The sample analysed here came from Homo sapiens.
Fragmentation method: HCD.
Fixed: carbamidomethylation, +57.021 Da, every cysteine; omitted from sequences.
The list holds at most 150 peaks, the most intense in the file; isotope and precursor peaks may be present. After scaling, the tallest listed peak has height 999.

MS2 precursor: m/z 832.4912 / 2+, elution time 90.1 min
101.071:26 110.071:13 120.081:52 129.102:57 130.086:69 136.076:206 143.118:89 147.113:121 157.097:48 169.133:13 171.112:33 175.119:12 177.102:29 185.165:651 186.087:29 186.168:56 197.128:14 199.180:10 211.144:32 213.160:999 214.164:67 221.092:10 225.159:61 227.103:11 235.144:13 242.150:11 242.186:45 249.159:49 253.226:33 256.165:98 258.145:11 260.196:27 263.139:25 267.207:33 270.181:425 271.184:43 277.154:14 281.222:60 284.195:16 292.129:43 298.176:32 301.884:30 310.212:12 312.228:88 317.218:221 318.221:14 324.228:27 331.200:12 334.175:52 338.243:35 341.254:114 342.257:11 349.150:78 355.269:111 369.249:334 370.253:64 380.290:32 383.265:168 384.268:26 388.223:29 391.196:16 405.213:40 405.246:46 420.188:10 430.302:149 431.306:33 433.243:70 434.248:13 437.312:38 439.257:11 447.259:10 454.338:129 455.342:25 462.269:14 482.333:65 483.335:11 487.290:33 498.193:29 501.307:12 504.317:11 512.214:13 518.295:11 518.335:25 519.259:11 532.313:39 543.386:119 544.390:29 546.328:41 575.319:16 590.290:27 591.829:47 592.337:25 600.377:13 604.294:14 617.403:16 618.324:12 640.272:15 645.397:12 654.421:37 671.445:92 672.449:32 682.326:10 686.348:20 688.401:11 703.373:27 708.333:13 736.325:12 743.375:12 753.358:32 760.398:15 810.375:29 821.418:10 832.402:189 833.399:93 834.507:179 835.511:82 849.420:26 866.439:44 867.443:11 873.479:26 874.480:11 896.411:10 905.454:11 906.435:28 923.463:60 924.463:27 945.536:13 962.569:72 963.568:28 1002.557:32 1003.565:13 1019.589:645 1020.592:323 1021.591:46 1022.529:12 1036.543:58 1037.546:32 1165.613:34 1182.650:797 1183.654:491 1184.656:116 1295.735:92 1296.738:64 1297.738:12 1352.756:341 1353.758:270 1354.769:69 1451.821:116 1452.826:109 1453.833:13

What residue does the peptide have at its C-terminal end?
K, lysine.

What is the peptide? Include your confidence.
{"VLVGIYGQYQLLGIK": "very high, 99%"}

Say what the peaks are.
213.160 [b2] | 1182.650 [y10] | 185.165 [a2] | 1019.589 [y9] | 1183.654 [y10 13C] | 270.181 [internal LVG] | 1352.756 [y12] | 369.249 [b4] | 1020.592 [y9 13C] | 1353.758 [y12 13C] | 317.218 [y3] | 136.076 [Imm-Y] | 834.507 [y7] | 383.265 [internal LVGI] | 430.302 [y4] | 454.338 [a5] | 147.113 [y1] | 543.386 [y5] | 1451.821 [y13] | 1184.656 [y10 13C2] | 341.254 [a4] | 1452.826 [y13 13C] | 1295.735 [y11] | 671.445 [y6] | 143.118 [internal GI-28] | 312.228 [b3] | 835.511 [y7 13C] | 349.150 [internal YGQ] | 962.569 [y8] | 433.243 [internal VGIY] | 1354.769 [y12 13C2] | 130.086 [y1-17] | 214.164 [b2 13C] | 482.333 [b5] | 370.253 [b4 13C] | 1296.738 [y11 13C] | 129.102 [y1-18] | 186.168 [a2 13C] | 334.175 [internal GIY] | 249.159 [internal IY-28] | 157.097 [internal VG] | 591.829 [y10^2] | 1021.591 [y9 13C2] | 242.186 [y2-18] | 292.129 [internal QY] | 271.184 [internal LVG 13C] | 405.213 [internal YQL] | 654.421 [y6-17] | 431.306 [y4 13C] | 171.112 [internal GI] | 1002.557 [y9-17] | 672.449 [y6 13C] | 186.087 [internal GQ] | 544.390 [y5 13C] | 963.568 [y8 13C] | 260.196 [y2] | 101.071 [Imm-Q] | 384.268 [internal LVGI 13C] | 455.342 [a5 13C] | 592.337 [y10^2 13C] | 617.403 [a6] | 284.195 [internal LLG] | 391.196 [internal GIYG] | 318.221 [y3 13C] | 277.154 [internal IY] | 945.536 [y8-17] | 1003.565 [y9-17 13C] | 434.248 [internal VGIY 13C] | 1453.833 [y13 13C2] | 512.214 [internal YGQY] | 645.397 [b6] | 1297.738 [y11 13C2] | 518.295 [internal YQLL] | 342.257 [a4 13C] | 483.335 [b5 13C] | 242.150 [internal QL] | 221.092 [internal YG] | 420.188 [internal QYQ]

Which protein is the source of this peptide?
Pancreatic adenocarcinoma up-regulated factor (ZG16B, Q96DA0), residues 127 to 141.

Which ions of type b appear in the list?
b2, b3, b4, b5 and b6.